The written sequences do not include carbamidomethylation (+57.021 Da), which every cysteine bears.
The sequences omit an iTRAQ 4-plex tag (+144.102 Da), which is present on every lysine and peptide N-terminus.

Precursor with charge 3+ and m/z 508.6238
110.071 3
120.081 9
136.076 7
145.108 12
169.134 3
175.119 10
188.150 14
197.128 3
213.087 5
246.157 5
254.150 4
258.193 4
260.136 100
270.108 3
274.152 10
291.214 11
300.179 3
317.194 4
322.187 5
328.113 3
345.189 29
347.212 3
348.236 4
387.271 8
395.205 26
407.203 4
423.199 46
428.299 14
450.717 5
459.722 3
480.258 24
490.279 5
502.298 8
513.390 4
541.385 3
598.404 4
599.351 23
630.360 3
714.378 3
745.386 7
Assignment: ILGIGPDDPDLVR
Reliability: confident, 99%
Elemental formula: C65[13C]3H114N17[15N]O21
Monoisotopic mass: 1522.8477 Da
Intensity explained: 22%
Bonds covered: 9 of 12
Species: Mus musculus
Measured neutral mass: 1522.850 Da
Peak labels:
110.071 3 unknown
120.081 9 unknown
136.076 7 unknown
145.108 12 cleaved tag
169.134 3 unknown
175.119 10 y1
188.150 14 unknown
197.128 3 unknown
213.087 5 unknown
246.157 5 unknown
254.150 4 unknown
258.193 4 b1
260.136 100 unknown
270.108 3 unknown
274.152 10 unknown
291.214 11 unknown
300.179 3 y5^2+
317.194 4 unknown
322.187 5 unknown
328.113 3 unknown
345.189 29 unknown
347.212 3 unknown
348.236 4 unknown
387.271 8 y3
395.205 26 unknown
407.203 4 unknown
423.199 46 unknown
428.299 14 b3
450.717 5 unknown
459.722 3 unknown
480.258 24 unknown
490.279 5 unknown
502.298 8 y4
513.390 4 a4
541.385 3 b4
598.404 4 b5
599.351 23 y5
630.360 3 unknown
714.378 3 y6
745.386 7 unknown

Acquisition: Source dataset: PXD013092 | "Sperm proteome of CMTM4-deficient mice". organism=Mus musculus. Recorded for this sample: material: sperm; itraq mix: Cmtm4 knockout and wild type. enzyme=trypsin. Analysis was carried out on Q Exactive.